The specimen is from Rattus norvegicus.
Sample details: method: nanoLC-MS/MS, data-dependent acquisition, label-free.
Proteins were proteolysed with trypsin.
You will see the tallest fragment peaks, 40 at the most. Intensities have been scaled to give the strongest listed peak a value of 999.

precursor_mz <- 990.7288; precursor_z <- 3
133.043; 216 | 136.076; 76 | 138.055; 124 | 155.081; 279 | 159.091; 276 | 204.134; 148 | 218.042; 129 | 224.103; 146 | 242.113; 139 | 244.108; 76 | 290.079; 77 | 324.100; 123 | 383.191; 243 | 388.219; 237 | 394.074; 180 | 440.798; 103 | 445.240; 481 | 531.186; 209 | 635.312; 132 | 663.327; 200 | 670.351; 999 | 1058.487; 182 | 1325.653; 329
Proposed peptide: GDGWYC[+57.0215]EC[+57.0215]SPGSC[+57.0215]EPGLDC[+57.0215]LPQGPSGK (0.60); another sequence or form (0.40)
Precursor neutral mass: 2969.165 Da
Fragment ions: y7 670.351 | y5 445.240 | y13 1325.653 | PG internal 155.081 | Imm-W 159.091 | PGLD internal 383.191 | y4 388.219 | Imm-C(cam) 133.043 | PGSC[+57.0215]E internal 531.186 | y13²⁺ 663.327 | y10 1058.487 | y2 204.134 | SPG-H2O internal 224.103 | SPG internal 242.113 | YC[+57.0215] internal 324.100 | C[+57.0215]E internal 290.079 | GW internal 244.108 | Imm-Y 136.076